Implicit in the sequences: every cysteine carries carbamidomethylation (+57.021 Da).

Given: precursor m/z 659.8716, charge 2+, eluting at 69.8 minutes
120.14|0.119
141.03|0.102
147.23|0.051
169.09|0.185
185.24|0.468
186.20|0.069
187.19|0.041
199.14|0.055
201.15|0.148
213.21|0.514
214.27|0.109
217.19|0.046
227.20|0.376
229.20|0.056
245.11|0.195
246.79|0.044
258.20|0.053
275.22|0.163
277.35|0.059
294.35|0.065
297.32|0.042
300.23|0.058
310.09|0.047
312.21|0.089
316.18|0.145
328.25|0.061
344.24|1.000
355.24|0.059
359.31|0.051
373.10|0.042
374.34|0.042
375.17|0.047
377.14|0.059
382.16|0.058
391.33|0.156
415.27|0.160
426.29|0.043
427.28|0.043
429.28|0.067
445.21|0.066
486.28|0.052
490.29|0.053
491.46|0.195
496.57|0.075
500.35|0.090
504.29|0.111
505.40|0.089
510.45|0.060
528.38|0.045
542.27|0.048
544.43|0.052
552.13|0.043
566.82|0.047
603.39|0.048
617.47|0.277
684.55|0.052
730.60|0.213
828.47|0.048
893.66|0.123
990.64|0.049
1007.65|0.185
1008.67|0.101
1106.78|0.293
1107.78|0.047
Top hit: LVVNYIINDQK
Reliability: 99%
Mods: none
Elemental formula: C60H99N15O18
Intensity explained: 39%
Bonds covered: 8 of 10
Species: Deinococcus radiodurans
Observed mass: 1317.729 Da
Labelled peaks: y1 147.23 | a2 185.24 | b2 213.21 | y2-NH3 258.20 | y2 275.22 | b3-H2O 294.35 | b3 312.21 | b4 426.29 | y4-H2O 486.28 | y4 504.29 | y5 617.47 | b6-H2O 684.55 | y6 730.60 | y7 893.66 | y8-NH3 990.64 | y8 1007.65 | y8 isotope 1008.67 | y9 1106.78 | y9 isotope 1107.78

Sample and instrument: The sample was digested using trypsin. Spectra were acquired by HCD fragmentation. Fragment masses are of low resolution, good to about 0.5 m/z.